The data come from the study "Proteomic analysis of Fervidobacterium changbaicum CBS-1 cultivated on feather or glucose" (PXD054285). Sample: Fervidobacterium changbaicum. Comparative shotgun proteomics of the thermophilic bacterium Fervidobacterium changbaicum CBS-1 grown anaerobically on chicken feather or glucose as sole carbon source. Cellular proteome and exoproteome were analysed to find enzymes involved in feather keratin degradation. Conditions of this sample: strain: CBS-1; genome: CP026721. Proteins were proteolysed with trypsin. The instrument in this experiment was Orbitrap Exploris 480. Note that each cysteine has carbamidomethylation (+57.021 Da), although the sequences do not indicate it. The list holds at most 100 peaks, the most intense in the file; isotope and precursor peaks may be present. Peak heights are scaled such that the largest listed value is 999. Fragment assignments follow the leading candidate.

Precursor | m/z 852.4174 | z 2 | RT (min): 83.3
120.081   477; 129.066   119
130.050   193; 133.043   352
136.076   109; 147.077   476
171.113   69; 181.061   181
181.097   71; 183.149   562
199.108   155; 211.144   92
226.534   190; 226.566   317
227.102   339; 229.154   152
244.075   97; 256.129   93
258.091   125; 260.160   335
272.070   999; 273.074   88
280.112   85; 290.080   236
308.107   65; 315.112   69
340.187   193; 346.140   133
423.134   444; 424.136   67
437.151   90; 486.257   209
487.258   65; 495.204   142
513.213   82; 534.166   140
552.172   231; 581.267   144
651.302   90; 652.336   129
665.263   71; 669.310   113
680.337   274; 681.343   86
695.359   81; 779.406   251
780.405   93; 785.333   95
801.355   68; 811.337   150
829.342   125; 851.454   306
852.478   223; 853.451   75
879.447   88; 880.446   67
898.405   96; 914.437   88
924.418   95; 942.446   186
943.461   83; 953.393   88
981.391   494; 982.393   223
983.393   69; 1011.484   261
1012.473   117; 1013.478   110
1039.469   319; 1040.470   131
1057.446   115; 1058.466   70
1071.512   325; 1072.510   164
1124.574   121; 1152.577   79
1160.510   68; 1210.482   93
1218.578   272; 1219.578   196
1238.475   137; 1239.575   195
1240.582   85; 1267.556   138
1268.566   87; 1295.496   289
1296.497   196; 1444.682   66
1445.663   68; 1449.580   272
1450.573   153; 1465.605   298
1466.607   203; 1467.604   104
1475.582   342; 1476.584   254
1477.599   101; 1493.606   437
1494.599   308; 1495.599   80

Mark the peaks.
147.077 -> y1 +Q; 260.160 -> y2 +L; 486.257 -> y4 +PE; 581.267 -> b6; 680.337 -> b7 +V; 779.406 -> b8 +V; 1071.512 -> b10 +YE; 1218.578 -> b11 +F; 1444.682 -> b13 +PE; 129.066 -> y1-H2O; 130.050 -> y1-NH3; 340.187 -> PEL internal; 487.258 -> FPEL internal; 120.081 -> imm F; 136.076 -> imm Y; 681.343 -> b7 iso1; 780.405 -> b8 iso1; 1072.510 -> b10 iso1; 1219.578 -> b11 iso1

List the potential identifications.
ADIGSHVVYEFPELQ
How sure: 0.99
Runners-up: none

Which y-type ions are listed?
y1, y2 and y4.

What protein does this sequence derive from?
Glycine--tRNA ligase beta subunit (glyS, A0ABX5QR21), residues 388 to 402.